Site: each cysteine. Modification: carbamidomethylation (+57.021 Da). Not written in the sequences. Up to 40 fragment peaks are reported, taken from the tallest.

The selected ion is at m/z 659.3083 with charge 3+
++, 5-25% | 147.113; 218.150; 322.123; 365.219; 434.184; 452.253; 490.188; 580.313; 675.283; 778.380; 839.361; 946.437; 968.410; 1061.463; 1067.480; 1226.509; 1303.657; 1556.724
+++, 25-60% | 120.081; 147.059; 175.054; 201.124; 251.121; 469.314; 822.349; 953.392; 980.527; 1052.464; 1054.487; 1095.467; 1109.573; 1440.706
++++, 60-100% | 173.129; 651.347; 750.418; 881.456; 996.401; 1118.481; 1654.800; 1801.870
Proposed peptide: [+43.0058]-MFVDHGHEVMVAQSFAK, probability 0.90
Mods: carbamylation on the N-terminus
Molecular formula: C87H130N24O25S2
Calculated mass: 1974.9080 Da
Mass error: -2.5 ppm
Matched intensity: 67%
Bond coverage: 15 of 16
From protein: Aspartate aminotransferase (LOC113493187, A0A7E5VEX4)
Neutral mass: 1974.903 Da
Stretches of unproven order: G6-H7
Annotated peaks:
y1: 147.113
y2: 218.150
y3: 365.219
y4: 452.253
y5: 580.313
y6: 651.347
y7: 750.418
y8: 881.456
y9: 980.527
y10: 1109.573
y12: 1303.657
y13: 1440.706
y14(2+): 778.380
y15: 1654.800
y16: 1801.870
b1: 175.054
b2: 322.123
b7(2+): 434.184
b8: 996.401
b9: 1095.467
b10: 1226.509
y2-NH3: 201.124
a1: 147.059
a8: 968.410
a9: 1067.480
immonium F: 120.081

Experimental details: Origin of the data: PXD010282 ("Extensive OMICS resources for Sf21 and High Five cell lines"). Species listed for the study: Spodoptera frugiperda and Trichoplusia ni. Experimental condition: strain: High Five; material: cells; extract: tryptic peptides, high pH reversed-phase prefractionated; method: MaxQuant Andromeda peak list, HCD FTMS. The proteins had been digested by trypsin. Fragment peaks have been charge-reduced to 1+ wherever their charge could be determined.